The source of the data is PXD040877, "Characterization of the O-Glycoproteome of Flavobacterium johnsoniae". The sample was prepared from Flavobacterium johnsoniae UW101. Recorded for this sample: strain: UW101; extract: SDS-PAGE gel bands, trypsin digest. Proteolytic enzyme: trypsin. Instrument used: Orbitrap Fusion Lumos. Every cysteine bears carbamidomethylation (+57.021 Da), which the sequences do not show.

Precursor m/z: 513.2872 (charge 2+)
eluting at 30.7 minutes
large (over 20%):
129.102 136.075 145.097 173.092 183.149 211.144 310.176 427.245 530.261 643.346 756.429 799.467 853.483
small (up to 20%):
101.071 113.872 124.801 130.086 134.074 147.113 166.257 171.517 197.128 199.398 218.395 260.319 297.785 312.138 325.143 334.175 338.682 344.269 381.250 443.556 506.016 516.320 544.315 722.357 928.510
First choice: TAPLIGYYK (confidence 99%)
Modifications: none
Molecular formula: C50H76N10O13
Precursor error: +0.5 ppm
Matched intensity: 78%
Bond coverage: 6 of 8
Protein: Adenylate kinase (adk, A5FMV7)
Location: 154-162
Taxon: Flavobacterium johnsoniae
Neutral mass: 1024.560 Da
Order not fixed by the main ion series: T1-A2, G6-Y7
Identified fragments: y1 (147.113); y2 (310.176); y4 (530.261); y5 (643.346); y6 (756.429); y7 (853.483); y7 2+ (427.245); b2 (173.092); y1-H2O (129.102); y1-NH3 (130.086); a2 (145.097); internal-PL-CO (183.149); internal-PL (211.144); internal-IGY (334.175); internal-PLIG (381.250); internal-PLIGY (544.315); imm Y (136.075)